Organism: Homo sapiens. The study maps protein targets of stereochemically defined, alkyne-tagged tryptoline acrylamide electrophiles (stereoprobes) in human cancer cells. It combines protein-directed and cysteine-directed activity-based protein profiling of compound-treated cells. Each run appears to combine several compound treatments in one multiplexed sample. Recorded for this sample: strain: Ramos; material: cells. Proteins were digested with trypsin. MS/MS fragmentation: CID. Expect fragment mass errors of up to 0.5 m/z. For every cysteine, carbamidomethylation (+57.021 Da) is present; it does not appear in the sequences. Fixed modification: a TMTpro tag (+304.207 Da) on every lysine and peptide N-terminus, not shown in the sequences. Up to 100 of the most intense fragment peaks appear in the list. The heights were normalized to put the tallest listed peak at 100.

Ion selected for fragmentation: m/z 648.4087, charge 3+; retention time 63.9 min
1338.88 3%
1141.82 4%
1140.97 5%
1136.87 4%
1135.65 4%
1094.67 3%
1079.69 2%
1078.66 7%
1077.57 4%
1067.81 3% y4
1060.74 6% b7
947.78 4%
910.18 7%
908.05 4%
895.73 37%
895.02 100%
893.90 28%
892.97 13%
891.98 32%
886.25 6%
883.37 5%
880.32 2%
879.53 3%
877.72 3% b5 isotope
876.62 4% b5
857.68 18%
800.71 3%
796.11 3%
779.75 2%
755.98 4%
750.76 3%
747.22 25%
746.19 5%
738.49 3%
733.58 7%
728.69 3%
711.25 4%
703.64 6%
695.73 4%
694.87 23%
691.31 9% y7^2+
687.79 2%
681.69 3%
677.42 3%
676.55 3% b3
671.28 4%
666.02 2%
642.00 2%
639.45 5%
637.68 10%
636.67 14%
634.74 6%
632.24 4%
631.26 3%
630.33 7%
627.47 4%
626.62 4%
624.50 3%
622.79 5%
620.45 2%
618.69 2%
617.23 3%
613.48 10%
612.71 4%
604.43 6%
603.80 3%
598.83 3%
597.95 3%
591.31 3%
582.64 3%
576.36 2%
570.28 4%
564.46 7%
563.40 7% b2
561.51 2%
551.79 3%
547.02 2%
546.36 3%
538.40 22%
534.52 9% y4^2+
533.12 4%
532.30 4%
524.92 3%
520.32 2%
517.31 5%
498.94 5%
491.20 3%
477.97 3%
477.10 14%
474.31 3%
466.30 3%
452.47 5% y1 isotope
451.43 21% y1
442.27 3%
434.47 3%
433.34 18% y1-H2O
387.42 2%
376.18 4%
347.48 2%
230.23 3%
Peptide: EELAEALKK
Confidence in the match: 99%
Modified residues: only the fixed ones
Monoisotopic mass: 1942.1921 Da
Precursor error: +6.3 ppm
Explained intensity: 12%
Backbone bonds with an ion: 5 of 8
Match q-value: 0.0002
Source protein: DNA replication licensing factor MCM4 (MCM4, P33991)
Protein's organism: Homo sapiens
Stretches of unproven order: E1-E2, A4-E5, A6-L7